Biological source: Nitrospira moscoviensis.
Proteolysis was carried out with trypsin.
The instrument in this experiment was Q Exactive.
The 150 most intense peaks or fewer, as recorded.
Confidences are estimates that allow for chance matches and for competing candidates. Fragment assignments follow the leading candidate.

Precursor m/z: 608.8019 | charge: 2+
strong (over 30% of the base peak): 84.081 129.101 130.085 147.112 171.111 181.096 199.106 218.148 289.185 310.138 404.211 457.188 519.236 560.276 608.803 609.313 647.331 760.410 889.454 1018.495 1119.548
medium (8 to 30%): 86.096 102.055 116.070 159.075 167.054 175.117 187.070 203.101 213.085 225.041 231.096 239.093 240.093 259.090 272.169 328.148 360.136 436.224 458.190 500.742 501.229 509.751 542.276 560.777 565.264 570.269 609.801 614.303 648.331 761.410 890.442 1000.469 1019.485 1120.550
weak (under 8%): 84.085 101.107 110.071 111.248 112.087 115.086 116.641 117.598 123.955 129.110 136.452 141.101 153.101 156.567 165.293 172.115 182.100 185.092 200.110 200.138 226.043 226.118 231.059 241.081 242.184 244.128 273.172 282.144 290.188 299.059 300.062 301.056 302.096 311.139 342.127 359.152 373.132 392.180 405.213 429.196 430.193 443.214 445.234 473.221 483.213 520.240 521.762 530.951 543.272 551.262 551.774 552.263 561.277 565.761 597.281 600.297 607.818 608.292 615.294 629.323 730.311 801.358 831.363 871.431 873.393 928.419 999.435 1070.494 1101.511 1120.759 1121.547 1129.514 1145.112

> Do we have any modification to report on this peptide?
No modification to report.

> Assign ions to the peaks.
- 84.081: Imm-K-NH3
- 86.096: Imm-L/I
- 101.107: Imm-K
- 102.055: Imm-E
- 129.101: y1-H2O
- 130.085: y1-NH3
- 147.112: y1
- 159.075: internal-DA-CO
- 171.111: a2
- 172.115: a2+i
- 181.096: b2-H2O
- 182.100: b2-H2O+i
- 187.070: internal-DA
- 199.106: b2
- 200.110: b2+i
- 200.138: y2-H2O
- 203.101: internal-TE-CO
- 213.085: internal-TE-H2O
- 218.148: y2
- 231.059: internal-DD
- 231.096: internal-TE
- 241.081: internal-EE-H2O
- 242.184: internal-LK
- 244.128: internal-KD
- 259.090: internal-EE
- 289.185: y3
- 290.188: y3+i
- 302.096: internal-DDA
- 310.138: b3-H2O
- 311.139: b3-H2O+i
- 328.148: b3
- 342.127: internal-TEE-H2O
- 359.152: internal-KDD
- 360.136: internal-TEE
- 373.132: internal-DDAA
- 404.211: y4
- 405.213: y4+i
- 429.196: a4
- 430.193: internal-KDDA
- 436.224: y8-H2O^2
- 445.234: y8^2
- 457.188: b4
- 458.190: b4+i
- 473.221: internal-TEEL
- 500.742: y9-H2O^2
- 501.229: y5-H2O
- 509.751: y9^2
- 519.236: y5
- 520.240: y5+i
- 542.276: a5
- 560.276: y10^2
- 560.777: y10^2+i
- 561.277: y10^2+2i
- 570.269: b5
- 608.803: parent^2
- 629.323: y6-H2O
- 647.331: y6
- 648.331: y6+i
- 760.410: y7
- 761.410: y7+i
- 889.454: y8
- 928.419: b8
- 1018.495: y9
- 1070.494: b10
- 1119.548: y10
- 1120.550: y10+i
- 1121.547: y10+2i

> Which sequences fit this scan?
  PTEELKDDAAK (0.99)

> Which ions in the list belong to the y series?
y1, y2, y3, y4, y5, y6, y7, y8, y9 and y10.